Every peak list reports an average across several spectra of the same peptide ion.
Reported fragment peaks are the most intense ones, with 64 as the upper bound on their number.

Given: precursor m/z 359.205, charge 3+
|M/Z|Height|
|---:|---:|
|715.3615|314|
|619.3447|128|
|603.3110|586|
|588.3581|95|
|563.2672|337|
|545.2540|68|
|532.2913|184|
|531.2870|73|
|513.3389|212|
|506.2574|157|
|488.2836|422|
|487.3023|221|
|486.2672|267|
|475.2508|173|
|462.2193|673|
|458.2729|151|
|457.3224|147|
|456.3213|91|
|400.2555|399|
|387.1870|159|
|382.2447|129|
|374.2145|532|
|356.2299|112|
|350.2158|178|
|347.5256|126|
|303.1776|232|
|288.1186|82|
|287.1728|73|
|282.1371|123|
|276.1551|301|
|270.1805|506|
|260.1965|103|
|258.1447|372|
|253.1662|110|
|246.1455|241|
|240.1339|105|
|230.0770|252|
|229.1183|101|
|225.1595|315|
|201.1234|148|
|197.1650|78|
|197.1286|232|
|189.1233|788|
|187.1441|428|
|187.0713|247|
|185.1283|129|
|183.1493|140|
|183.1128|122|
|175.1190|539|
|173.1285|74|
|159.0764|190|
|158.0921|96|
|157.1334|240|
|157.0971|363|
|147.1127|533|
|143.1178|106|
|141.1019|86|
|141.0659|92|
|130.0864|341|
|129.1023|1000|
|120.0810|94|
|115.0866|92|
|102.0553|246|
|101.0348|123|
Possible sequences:
1. KTLGLTGEEK: very strong, 99%
Mods: none
Formula: C46H82N12O17
Monoisotopic mass: 1074.5921 Da
Matched intensity: 34%
Bond coverage: 5 of 9
Taxon: Escherichia coli
Residues whose order the peaks leave open: K1-G4, G7-E8
Assignments: 102.0553: imm. E, 129.1023: y1-H2O, 130.0864: y1-NH3, 147.1127: y1, 258.1447: y2-H2O, 276.1551: y2, 282.1371: y5++, 288.1186: TGE internal, 382.2447: b4-H2O, 387.1870: y3-H2O, 400.2555: b4, 462.2193: y4, 513.3389: b5, 545.2540: y5-H2O, 563.2672: y5, 715.3615: y7-H2O

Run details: Organism of origin: Escherichia coli. The spectra were recorded with HCD fragmentation.